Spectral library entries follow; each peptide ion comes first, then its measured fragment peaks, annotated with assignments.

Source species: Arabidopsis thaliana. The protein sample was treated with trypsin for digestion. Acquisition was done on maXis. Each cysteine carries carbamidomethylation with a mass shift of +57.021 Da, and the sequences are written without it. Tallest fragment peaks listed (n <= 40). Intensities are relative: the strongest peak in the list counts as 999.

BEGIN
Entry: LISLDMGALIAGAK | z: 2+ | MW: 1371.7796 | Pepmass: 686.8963
#m/z, norm. int., annotation
201.124, 195, y2-NH3
211.141, 175, 
218.149, 168, y2
229.114, 372, 
242.146, 167, 
247.148, 289, 
263.142, 252, 
269.107, 175, 
275.171, 231, y3
284.089, 248, 
286.140, 292, 
302.097, 192, 
314.210, 251, b3
346.210, 267, y4
369.178, 281, 
389.171, 170, 
394.138, 258, 
399.221, 182, 
415.183, 196, 
459.288, 218, y5
489.217, 206, 
513.283, 236, 
520.234, 195, 
554.269, 180, 
572.374, 289, y6
633.318, 506, 
642.385, 233, 
671.323, 259, 
700.439, 581, y8
731.396, 215, 
746.402, 220, 
831.472, 543, y9
847.454, 781, 
928.511, 230, 
946.501, 246, y10
947.508, 415, 
960.528, 524, 
1025.565, 512, 
1058.584, 167, 
1146.617, 999, y12
END
Estimated confidence: very strong, 99%